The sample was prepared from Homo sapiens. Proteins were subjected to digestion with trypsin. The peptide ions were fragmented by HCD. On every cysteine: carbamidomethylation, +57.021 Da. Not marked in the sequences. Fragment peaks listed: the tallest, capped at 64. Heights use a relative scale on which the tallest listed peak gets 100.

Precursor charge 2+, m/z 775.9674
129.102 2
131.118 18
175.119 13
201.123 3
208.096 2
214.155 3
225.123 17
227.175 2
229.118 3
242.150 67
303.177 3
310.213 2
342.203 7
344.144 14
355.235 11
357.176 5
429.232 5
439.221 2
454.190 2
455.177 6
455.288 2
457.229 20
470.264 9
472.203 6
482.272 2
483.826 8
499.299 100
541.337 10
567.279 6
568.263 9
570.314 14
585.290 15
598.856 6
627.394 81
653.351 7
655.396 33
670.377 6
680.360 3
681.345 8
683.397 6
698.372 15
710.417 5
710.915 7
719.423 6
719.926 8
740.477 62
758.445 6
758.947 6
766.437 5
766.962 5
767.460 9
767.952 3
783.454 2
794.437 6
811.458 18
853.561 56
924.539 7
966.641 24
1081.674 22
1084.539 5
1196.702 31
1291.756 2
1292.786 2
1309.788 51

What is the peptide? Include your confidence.
LQLN[Deamidated]DLLIKPVQR (very strong)

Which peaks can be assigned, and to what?
175.119 = y_1, 201.123 = int LN[Deamidated]-28, 214.155 = a_2, 225.123 = b_2-17, 227.175 = int LL, 229.118 = int LN[Deamidated], 242.150 = b_2, 303.177 = y_2, 342.203 = int DLL, 344.144 = int LN[Deamidated]D, 355.235 = b_3, 357.176 = int QLN[Deamidated], 455.288 = int DLLI, 457.229 = int LN[Deamidated]DL, 470.264 = b_4, 472.203 = int QLN[Deamidated]D, 482.272 = y_4-17, 483.826 = y_8^2+, 499.299 = y_4, 541.337 = y_9^2+, 567.279 = b_5-18, 568.263 = b_5-17, 585.290 = b_5, 598.856 = y_10^2+, 627.394 = y_5, 655.396 = y_11^2+, 670.377 = a_6, 680.360 = b_6-18, 681.345 = b_6-17, 698.372 = b_6, 710.417 = y_12-18^2+, 710.915 = y_12-17^2+, 719.423 = y_12^2+, 719.926 = y_12^2+ isotope, 740.477 = y_6, 766.962 = prec-18^2+, 767.460 = prec-17^2+, 794.437 = b_7-17, 811.458 = b_7, 853.561 = y_7, 924.539 = b_8, 966.641 = y_8, 1081.674 = y_9, 1196.702 = y_10, 1309.788 = y_11

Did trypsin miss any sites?
No site was missed.